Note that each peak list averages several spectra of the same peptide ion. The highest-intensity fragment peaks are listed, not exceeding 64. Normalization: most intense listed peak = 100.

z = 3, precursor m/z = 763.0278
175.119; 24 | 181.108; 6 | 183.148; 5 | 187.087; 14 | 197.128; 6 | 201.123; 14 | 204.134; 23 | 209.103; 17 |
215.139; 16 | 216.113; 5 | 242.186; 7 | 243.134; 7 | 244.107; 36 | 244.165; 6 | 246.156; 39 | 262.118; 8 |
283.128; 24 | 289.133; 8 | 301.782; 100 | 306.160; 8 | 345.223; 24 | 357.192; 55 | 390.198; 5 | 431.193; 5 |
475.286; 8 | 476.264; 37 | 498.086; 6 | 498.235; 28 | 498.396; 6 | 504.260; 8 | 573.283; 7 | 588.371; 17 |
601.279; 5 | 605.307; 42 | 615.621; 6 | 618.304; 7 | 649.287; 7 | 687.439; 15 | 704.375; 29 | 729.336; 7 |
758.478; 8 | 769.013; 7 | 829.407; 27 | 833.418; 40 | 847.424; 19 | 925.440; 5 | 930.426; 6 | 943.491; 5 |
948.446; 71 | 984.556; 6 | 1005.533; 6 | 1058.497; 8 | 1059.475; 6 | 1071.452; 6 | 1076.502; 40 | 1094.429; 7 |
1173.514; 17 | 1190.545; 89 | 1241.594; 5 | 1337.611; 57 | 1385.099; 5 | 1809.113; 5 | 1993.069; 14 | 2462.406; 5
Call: T[Phospho]KQRLGWFNQDEVEMVAR
Match confidence: firm
Intensity explained: 56%; Backbone bonds with an ion: 11 of 17; Protein match: RNA polymerase sigma factor RpoH (rpoH, P0AGB3); Position in protein: 142-159; Species: Escherichia coli
Assigned peaks:
175.12	y1
246.16	y2
345.22	y3
476.26	y4
605.31	y5
704.38	y6
833.42	y7
948.45	y8
1076.50	y9
1190.55	y10
1337.61	y11
930.43	y8-H2O
1058.50	y9-H2O
1059.48	y9-NH3
1173.51	y10-NH3
216.11	internal GW-CO
244.11	internal GW
262.12	internal FN
357.19	internal LGW
431.19	internal EMVA
504.26	internal LGWF

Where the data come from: Origin (species): Escherichia coli. Fragmentation | HCD.